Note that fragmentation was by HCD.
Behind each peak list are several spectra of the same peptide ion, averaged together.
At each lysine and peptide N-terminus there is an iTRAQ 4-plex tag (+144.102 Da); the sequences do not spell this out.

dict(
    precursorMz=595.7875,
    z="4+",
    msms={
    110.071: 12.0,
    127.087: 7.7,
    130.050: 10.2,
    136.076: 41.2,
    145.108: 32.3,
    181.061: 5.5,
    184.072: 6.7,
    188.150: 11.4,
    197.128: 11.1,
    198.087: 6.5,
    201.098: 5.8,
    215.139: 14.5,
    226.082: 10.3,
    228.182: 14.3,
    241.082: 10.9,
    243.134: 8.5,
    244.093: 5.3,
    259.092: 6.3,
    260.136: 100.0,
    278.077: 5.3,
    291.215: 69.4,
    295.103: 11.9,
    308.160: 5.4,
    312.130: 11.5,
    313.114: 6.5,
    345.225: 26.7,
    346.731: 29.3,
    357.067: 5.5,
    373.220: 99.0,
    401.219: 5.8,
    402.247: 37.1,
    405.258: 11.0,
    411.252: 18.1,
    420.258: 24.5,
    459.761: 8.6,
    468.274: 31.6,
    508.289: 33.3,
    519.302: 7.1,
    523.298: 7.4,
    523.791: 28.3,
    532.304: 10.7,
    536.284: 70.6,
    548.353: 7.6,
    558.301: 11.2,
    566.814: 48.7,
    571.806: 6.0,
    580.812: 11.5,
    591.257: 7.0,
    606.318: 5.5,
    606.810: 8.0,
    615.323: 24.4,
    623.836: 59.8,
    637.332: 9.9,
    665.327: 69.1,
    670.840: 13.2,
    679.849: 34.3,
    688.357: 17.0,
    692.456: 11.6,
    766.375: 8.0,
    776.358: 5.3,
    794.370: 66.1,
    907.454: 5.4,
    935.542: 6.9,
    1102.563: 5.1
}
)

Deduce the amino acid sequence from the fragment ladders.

The precursor ion at m/z 595.7875 carries charge 4+, so its neutral mass is 2379.121 Da.

The y-ion series, read from the C-terminus, with a start of 19.018 (water plus a proton):
y1 291.215: +272.197 = K(+144.10)
y2 420.258: +129.043 = E
y3 692.456: +272.198 = K(+144.10)
y5 935.542: +243.086 = a gap consistent with D + Q, or E + N, or G + W
From the end of the y ladder to the whole peptide (MH+): 1444.59 = a stretch that the mass alone does not identify

b ions, from the N-terminus, starting at a proton (1.007):
b1 260.136: +259.129 = D with the terminal +144.10
b2 373.220: +113.084 = L/I
b3 536.284: +163.064 = Y
b4 665.327: +129.043 = E
b5 794.370: +129.043 = E
b6 907.454: +113.084 = L/I

Given the precursor mass, the b ion at 907.454 and the y ion at 935.542 break bonds that are 538.14 apart: a stretch that the mass alone does not identify

Combined: DLYEEL[538.14 Da][243.086 Da]KEK. These steps give only the mass of each gap. I and L are not distinguished.

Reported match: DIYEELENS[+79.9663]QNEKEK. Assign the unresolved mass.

ENS[+79.9663]Q accounts for the 538.14 gap (calc. 538.142).
NE accounts for the 243.086 gap (calc. 243.086).
Total: 2379.121 Da calculated, 2379.121 Da from the precursor.

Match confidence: almost certain
Explained peaks: 136.08 is immonium Y, 145.11 is tag ion, 215.14 is internal EL-CO, 226.08 is internal EN-H2O, 241.08 is internal EE-H2O, 243.13 is internal EL, 244.09 is internal EN, 259.09 is internal EE, 260.14 is b1, 291.22 is y1, 345.23 is a2, 346.73 is y3++, 373.22 is b2, 402.25 is y2-H2O, 411.25 is y4++, 420.26 is y2, 459.76 is y5-NH3++, 468.27 is y5++, 508.29 is a3, 523.30 is y6-H2O++, 523.79 is y6-NH3++, 532.30 is y6++, 536.28 is b3, 566.81 is y7-H3PO4++, 623.84 is y8-H3PO4++, 637.33 is a4, 665.33 is b4, 688.36 is y9-H3PO4++, 692.46 is y3, 766.38 is a5, 776.36 is b5-H2O, 794.37 is b5, 907.45 is b6, 935.54 is y5